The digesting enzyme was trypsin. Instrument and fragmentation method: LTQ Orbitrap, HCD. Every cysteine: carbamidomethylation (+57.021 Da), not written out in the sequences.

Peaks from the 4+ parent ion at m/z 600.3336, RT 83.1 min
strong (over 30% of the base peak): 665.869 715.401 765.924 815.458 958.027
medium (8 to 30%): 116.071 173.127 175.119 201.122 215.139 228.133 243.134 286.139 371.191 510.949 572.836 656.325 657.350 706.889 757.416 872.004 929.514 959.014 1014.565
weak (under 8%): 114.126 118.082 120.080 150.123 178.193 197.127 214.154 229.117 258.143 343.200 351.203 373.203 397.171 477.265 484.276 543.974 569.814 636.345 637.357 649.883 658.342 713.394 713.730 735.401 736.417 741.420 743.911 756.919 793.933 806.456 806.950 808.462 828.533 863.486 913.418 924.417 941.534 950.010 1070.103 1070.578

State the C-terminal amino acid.
Arginine (R).

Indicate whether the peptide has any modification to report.
Yes, the peptide carries dimethylation on the N-terminus and dimethylation on K18.

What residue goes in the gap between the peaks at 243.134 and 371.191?
The two peaks differ by 128.057; this matches glutamine (Q), residue mass 128.059.

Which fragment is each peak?
116.07: a1+, 173.13: int VT-CO, 175.12: y1+, 201.12: int VT, 215.14: a2+, 228.13: int VQ, 229.12: int DI, 243.13: b2+, 258.14: int TVG, 286.14: int IGD, 343.20: a3+, 371.19: b3+, 477.27: y12+++, 484.28: b4+, 510.95: y13+++, 543.97: y14+++, 572.84: y9++, 637.36: y10++, 656.33: b6+, 657.35: y11-NH3++, 665.87: y11++, 706.89: y12-NH3++, 715.40: y12++, 756.92: y13-H2O++, 757.42: y13-NH3++, 765.92: y13++, 806.46: y14-H2O++, 806.95: y14-NH3++, 815.46: y14++, 828.53: y7+, 863.49: y15-NH3++, 872.00: y15++, 929.51: y16++, 958.03: y17++, 1014.57: y18++

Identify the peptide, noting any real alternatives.
#1 (+28.03)-DVQIGDIVTVGECRPLSK(+28.03)TVR	90%

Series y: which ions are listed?
y1, y7, y9, y10, y11, y12, y13, y14, y15, y16, y17 and y18.

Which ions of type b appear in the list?
b2, b3, b4 and b6.

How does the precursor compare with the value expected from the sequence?
That is an error of +0.1 ppm, since the calculated m/z is 600.3335.